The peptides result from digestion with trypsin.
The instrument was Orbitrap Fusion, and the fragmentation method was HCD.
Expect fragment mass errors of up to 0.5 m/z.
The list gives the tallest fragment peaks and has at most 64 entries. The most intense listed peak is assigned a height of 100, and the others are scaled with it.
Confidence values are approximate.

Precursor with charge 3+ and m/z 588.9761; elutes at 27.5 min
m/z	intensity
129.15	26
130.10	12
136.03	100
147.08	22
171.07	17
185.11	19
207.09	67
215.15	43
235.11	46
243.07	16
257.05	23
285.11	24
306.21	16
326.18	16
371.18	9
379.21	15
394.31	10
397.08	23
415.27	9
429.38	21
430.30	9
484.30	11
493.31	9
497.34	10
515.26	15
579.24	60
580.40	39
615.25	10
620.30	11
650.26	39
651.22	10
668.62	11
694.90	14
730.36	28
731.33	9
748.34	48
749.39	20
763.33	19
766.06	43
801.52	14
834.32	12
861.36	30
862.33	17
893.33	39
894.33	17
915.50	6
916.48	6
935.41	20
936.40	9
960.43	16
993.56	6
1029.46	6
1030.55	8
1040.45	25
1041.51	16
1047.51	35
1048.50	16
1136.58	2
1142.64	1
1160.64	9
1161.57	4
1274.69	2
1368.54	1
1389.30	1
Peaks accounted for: y(1)-H2O = 129.15, Imm-Y = 136.03, y(1) = 147.08, a(2) = 207.09, b(2) = 235.11, b(3) = 306.21, b(8)-H2O^2 = 394.31, y(10)-H2O^2 = 515.26, y(5) = 620.30, y(13)^2 = 694.90, y(14)^2 or y(7)-H2O = 730.36, y(7) = 748.34, y(7)+i = 749.39, y(15)^2 = 766.06, y(16)^2 = 801.52, y(8) = 861.36, y(8)+i = 862.33, y(9) = 960.43, y(10)-H2O = 1029.46, y(10)-NH3 = 1030.55, y(10) = 1047.51, y(10)+i = 1048.50, y(11)-H2O = 1142.64, y(11) = 1160.64, y(11)+i = 1161.57, y(12) = 1274.69
Shortlist:
  YAAANNLSVIGATKEDK, probability 99%
Modified residues: none | Elemental formula: C76H125N21O27 | Precursor mass error: +0.6 ppm | Backbone bonds with an ion: 12 of 16 | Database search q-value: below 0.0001 | Measured neutral mass: 1763.906 Da | Stretches of unproven order: G11-A12, T13-D16